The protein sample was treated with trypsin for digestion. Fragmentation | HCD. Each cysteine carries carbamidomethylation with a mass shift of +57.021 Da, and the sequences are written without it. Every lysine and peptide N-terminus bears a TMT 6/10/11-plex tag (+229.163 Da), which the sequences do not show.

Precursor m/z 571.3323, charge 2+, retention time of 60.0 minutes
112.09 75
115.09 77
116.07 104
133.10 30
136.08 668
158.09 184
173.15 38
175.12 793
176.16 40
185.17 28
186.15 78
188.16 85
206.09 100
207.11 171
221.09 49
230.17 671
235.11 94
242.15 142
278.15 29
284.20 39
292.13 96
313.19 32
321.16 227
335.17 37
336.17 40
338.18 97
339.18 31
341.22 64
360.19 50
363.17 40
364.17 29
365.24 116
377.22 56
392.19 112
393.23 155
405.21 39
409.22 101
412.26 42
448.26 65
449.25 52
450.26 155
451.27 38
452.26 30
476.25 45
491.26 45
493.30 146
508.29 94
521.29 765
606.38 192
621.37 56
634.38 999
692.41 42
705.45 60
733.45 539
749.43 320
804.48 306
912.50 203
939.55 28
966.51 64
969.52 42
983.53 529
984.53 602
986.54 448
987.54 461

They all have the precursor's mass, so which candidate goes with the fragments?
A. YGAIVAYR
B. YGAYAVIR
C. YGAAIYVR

A, sequence YGAIVAYR. Count of matched b and y ions: 13 for A, 7 for B and 7 for C.

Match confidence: 99%
Interpreted peaks:
ion	m/z
y1	175.12
y2	338.18
y3	409.22
y4	508.29
y5	621.37
y6	692.41
y7	749.43
b1	393.23
b2	450.26
b3	521.29
b4	634.38
b5	733.45
b6	804.48
y1-NH3	158.09
y2-NH3	321.16
y3-NH3	392.19
y4-NH3	491.26
a1	365.24
a3	493.30
a4	606.38
a5	705.45
int. AY-CO	207.11
int. AY	235.11
int. GAI	242.15
int. AIV	284.20
int. GAIV	341.22
immonium R-NH3	112.09
immonium Y	136.08
intact tag	230.17